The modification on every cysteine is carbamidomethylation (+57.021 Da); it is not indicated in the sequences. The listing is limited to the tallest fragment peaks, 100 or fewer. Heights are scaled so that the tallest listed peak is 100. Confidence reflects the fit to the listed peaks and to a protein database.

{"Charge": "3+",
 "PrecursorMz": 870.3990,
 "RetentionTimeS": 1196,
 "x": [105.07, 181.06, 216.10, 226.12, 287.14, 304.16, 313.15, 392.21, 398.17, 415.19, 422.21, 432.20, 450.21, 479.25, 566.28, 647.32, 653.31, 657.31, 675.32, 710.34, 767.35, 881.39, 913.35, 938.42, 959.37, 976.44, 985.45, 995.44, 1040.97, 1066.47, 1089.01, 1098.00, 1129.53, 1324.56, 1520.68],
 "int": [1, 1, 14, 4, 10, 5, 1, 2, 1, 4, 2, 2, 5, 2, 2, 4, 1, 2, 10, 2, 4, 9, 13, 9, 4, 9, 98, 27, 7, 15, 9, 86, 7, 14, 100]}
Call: SQAQPQPQSHPVEEAGGGGGGSSSSTGK, 99%
Calculated mass: 2608.1750 Da | Precursor error: +0.1 ppm | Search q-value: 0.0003 | From protein: Uncharacterized protein (CHLRE_12g550450v5, A0A2K3D682) | Measured neutral mass: 2608.175 Da | Order taken from the database: S1-Q2, P5-Q6, P7-H10, P11-V12, S25-K28
Marked peaks:
y18 1520.68
y22(2+) 985.45
y24(2+) 1098.00
y13 995.44
y14 1066.47
b2 216.10
y16 1324.56
int PQPQSH 675.32
b3 287.14
y22-18(2+) 976.44
y11 881.39
y12 938.42
y24-18(2+) 1089.01
y23-17(2+) 1040.97
int PQSH 450.21
b4 415.19
int QP 226.12
y9 767.35
y8 710.34
y4 392.21
y6 566.28
y11-18(2+) 432.20
y5 479.25
int PQS 313.15
b4-17 398.17
y7 653.31

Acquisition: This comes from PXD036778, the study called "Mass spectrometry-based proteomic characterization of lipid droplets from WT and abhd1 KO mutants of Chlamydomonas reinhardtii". Taxon: Chlamydomonas reinhardtii. Conditions of this sample: material: isolated lipid droplets; treatment: nitrogen starvation; genotype: abhd1-1 knockout. Digestion: trypsin. The instrument was Q Exactive HF.